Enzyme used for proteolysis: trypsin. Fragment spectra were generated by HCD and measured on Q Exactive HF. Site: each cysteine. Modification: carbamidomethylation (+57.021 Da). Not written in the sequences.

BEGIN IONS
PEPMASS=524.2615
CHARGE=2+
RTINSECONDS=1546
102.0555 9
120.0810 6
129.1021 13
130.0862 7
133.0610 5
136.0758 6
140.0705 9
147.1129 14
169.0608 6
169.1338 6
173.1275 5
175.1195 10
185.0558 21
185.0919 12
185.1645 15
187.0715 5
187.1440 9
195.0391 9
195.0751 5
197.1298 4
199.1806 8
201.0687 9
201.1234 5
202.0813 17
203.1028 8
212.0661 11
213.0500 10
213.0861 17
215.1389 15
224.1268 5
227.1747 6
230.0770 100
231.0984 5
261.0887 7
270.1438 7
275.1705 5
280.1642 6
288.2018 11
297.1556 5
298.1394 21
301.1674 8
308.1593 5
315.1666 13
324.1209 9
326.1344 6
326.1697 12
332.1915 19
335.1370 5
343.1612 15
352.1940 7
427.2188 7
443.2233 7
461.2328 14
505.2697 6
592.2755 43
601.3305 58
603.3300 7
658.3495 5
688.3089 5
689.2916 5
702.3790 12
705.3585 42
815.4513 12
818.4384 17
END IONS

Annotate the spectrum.
102.0555 [immonium E], 129.1021 [y1-H2O], 130.0862 [y1-NH3], 147.1129 [y1], 169.0608 [int(EG-H2O)], 187.0715 [int(EG)], 199.1806 [int(IL-CO)], 202.0813 [a2], 212.0661 [b2-H2O], 213.0500 [b2-NH3], 227.1747 [int(IL)], 230.0770 [b2], 261.0887 [int(ME)], 275.1705 [y2], 315.1666 [a3], 326.1344 [b3-NH3], 332.1915 [y3], 343.1612 [b3], 443.2233 [y4-H2O], 461.2328 [y4], 592.2755 [y5], 705.3585 [y6], 818.4384 [y7]

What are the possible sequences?
DNILMEGQK (very strong, 99%)

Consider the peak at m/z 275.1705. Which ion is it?
The ion at m/z 275.1705 is y2, corresponding to the last 2 residues (QK), charge 1+.

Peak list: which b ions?
b2 and b3.

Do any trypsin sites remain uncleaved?
None present.